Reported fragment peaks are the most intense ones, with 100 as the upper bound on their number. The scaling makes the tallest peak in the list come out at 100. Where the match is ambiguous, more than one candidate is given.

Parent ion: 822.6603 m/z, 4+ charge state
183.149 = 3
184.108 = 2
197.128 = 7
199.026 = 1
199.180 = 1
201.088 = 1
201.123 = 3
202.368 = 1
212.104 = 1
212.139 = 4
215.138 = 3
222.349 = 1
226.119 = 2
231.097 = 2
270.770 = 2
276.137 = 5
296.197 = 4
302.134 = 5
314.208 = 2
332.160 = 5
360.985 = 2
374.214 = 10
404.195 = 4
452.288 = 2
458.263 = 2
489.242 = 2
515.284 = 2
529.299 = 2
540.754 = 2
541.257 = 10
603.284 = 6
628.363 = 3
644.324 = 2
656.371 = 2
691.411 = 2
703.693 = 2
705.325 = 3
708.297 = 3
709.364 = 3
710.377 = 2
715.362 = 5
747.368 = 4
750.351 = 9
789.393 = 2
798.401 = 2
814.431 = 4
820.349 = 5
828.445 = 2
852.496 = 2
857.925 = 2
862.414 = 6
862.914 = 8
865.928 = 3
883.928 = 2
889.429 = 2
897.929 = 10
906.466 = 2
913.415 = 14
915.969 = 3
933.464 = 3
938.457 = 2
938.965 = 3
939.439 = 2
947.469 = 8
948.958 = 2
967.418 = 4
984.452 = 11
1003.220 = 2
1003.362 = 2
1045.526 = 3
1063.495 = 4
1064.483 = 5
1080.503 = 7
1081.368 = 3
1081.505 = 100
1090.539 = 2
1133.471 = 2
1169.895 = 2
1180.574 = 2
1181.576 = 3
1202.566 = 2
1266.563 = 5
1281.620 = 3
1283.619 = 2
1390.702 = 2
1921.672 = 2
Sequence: M[Oxidation]KQTAEDFLGEKVTEAVITVPAYFNDAQR
Assignment confidence: 99%
From protein: Chaperone protein DnaK (dnaK, Q8KEP3) | Organism: Chlorobaculum tepidum | Neutral mass: 3286.612 Da | Order not fixed by the main ion series: M1-K2, T4-E6, G10-E11, K12-V13, T14-E15, A27-R29
Peaks accounted for: [(197.128, "internal VP"), (201.088, "internal AE"), (201.123, "internal VT"), (212.139, "b2-CH4SO+"), (215.138, "internal IT"), (231.097, "internal TE"), (276.137, "b2+"), (296.197, "internal VIT-H2O"), (302.134, "internal TAE"), (314.208, "internal VIT"), (332.160, "internal PAY"), (374.214, "y3+"), (404.195, "b3+"), (458.263, "internal EKVT"), (489.242, "y4+"), (540.754, "b9++"), (541.257, "y9++"), (603.284, "y5+"), (705.325, "b6+"), (708.297, "internal PAYFND"), (747.368, "b13++"), (750.351, "y6+"), (820.349, "b7+"), (862.414, "b15++"), (862.914, "b15++ iso1"), (897.929, "b16++"), (913.415, "y7+"), (938.457, "b17-H2O++"), (938.965, "b17-H2O++ iso1"), (947.469, "b17++"), (967.418, "b8+"), (984.452, "y8+"), (1045.526, "b19-H2O++"), (1064.483, "y9-NH3+"), (1080.503, "b9+"), (1081.505, "y9+"), (1180.574, "y10+"), (1181.576, "y10+ iso1"), (1202.566, "b11-CH4SO+"), (1266.563, "b11+"), (1281.620, "y11+")]

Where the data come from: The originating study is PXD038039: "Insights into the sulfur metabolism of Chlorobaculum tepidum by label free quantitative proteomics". The sample was taken from Chlorobaculum tepidum TLS. enzyme=trypsin. Frag. method: HCD.